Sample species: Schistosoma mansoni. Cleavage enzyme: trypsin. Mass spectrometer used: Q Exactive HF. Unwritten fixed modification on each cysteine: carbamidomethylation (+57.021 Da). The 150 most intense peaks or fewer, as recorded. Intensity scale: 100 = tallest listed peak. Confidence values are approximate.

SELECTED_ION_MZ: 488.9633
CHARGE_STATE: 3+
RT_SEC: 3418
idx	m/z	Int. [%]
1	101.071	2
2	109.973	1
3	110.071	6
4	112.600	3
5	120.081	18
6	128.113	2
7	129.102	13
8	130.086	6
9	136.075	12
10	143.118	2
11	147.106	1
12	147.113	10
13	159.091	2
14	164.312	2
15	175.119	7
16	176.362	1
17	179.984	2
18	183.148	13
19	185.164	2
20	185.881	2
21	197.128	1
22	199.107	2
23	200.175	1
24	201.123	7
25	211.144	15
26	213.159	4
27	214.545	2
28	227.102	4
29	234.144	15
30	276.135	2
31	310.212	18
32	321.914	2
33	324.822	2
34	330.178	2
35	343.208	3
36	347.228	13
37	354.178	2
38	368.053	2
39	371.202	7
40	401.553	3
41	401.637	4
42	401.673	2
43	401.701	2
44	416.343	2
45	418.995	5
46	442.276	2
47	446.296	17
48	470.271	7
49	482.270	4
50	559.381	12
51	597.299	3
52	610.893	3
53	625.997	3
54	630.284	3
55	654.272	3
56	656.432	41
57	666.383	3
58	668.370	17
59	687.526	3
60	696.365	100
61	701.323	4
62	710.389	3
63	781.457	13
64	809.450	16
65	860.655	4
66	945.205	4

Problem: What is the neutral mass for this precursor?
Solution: The calculation (m/z − 1.00728) × 3 returns 1463.868 Da.

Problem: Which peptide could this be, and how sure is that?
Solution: VDRVPELPLVLSK
Conf.: near certain, 99%
Could also be: none found

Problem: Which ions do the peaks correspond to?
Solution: 696.365 b6, 656.432 y6, 310.212 internal PLV, 668.370 a6, 446.296 y4, 809.450 b7, 211.144 internal LP, 234.144 y2, 129.102 y1-H2O, 183.148 internal LP-CO, 347.228 y3, 781.457 a7, 559.381 y5, 147.113 y1, 371.202 b3, 470.271 b4, 201.123 internal LS, 130.086 y1-NH3, 482.270 internal RVPE, 227.102 internal PE, 213.159 internal LV, 343.208 a3, 354.178 b3-NH3, 442.276 a4, 199.107 internal PE-CO, 185.164 internal LV-CO, 197.128 internal VP

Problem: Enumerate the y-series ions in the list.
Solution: y1, y2, y3, y4, y5 and y6.